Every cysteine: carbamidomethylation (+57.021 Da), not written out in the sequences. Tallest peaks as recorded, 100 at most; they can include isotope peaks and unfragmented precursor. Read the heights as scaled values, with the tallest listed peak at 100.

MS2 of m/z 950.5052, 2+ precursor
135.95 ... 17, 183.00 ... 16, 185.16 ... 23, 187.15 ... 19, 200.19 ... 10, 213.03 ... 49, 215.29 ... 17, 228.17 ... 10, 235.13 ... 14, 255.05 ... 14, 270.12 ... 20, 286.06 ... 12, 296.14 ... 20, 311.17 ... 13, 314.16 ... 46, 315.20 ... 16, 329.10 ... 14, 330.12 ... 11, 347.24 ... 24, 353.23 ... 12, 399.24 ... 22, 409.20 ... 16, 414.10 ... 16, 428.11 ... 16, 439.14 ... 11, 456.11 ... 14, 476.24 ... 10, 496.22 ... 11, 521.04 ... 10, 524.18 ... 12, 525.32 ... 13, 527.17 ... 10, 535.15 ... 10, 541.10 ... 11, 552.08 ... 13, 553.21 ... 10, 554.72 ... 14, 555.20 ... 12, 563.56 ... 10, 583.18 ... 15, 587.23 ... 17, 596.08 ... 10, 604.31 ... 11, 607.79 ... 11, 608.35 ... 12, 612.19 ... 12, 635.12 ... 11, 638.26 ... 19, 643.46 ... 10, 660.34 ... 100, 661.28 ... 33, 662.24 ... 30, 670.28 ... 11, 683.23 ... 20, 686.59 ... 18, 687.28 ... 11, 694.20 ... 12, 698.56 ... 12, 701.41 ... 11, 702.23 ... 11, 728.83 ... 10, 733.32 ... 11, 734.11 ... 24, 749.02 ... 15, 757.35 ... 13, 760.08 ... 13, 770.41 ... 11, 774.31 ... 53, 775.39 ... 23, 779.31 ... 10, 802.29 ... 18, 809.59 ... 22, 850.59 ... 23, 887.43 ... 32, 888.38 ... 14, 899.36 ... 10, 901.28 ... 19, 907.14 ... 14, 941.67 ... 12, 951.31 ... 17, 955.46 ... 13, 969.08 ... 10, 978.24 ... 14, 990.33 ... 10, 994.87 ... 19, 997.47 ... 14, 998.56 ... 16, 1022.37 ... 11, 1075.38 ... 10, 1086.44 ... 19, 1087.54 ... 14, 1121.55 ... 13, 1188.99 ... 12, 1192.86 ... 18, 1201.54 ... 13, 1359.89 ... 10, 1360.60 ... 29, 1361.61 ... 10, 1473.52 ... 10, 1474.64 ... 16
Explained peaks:
347.24,y3
476.24,y4
660.34,y6
774.31,y7
887.43,y8
1086.44,y10
1201.54,y11
1473.52,y14
213.03,b2
314.16,b3
757.35,y7-NH3
997.47,y9-H2O
296.14,b3-H2O
409.20,b4-H2O
524.18,b5-NH3
185.16,a2
399.24,a4
941.67,p-H2O++
661.28,y6 iso1
775.39,y7 iso1
888.38,y8 iso1
1087.54,y10 iso1
Candidate: LVTLNGTDAQINPSELSK (prob. 99%)
Monoisotopic mass: 1898.9949 Da
Mass error: +0.5 ppm
Bonds covered: 10 of 17
Source protein: L-threonine aldolase (Tery_1646, Q115A4)
Position in protein: 102-119
Observed mass: 1898.996 Da
Order taken from the database: L1-V2, N5-T7, A9-Q10, P13-S14, L16-K18

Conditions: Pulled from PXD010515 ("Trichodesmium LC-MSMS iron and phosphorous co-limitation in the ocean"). The origin of the sample is Trichodesmium erythraeum IMS101. Protein cleavage by trypsin. Note that the instrument was Orbitrap Fusion. Fragment masses are of low resolution, good to about 0.5 m/z.